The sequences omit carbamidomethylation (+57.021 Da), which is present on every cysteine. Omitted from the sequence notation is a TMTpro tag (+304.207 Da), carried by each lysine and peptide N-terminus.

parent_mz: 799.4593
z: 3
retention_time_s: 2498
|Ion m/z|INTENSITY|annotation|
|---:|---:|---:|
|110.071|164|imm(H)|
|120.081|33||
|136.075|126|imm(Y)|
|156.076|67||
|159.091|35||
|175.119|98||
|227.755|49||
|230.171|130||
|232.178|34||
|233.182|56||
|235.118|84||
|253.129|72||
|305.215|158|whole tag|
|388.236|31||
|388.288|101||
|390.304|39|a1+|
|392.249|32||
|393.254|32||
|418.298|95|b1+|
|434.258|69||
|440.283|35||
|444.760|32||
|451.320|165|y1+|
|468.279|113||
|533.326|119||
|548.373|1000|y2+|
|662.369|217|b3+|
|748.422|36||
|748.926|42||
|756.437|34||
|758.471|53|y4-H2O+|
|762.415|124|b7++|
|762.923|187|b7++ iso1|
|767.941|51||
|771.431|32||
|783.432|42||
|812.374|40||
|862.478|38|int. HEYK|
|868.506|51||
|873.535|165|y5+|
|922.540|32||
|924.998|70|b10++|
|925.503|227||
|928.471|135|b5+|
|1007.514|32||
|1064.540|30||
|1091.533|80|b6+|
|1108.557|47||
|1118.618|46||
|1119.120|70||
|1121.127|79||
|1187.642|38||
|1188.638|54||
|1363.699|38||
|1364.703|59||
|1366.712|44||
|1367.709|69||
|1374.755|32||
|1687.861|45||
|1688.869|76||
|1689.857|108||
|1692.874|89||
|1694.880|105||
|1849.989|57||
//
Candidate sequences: {"LEDHEYKPLDPK": "98%"}
Molecular formula: C91[13C]21H177N19[15N]6O31 | Organism: Homo sapiens | Order not shown by the fragments: E2-D3, H4-E5, P8-D10

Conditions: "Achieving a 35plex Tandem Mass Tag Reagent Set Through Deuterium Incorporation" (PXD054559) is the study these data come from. The specimen is from Homo sapiens. Conditions of this sample: material: cells. The peptides result from digestion with trypsin. Fragmentation used: HCD.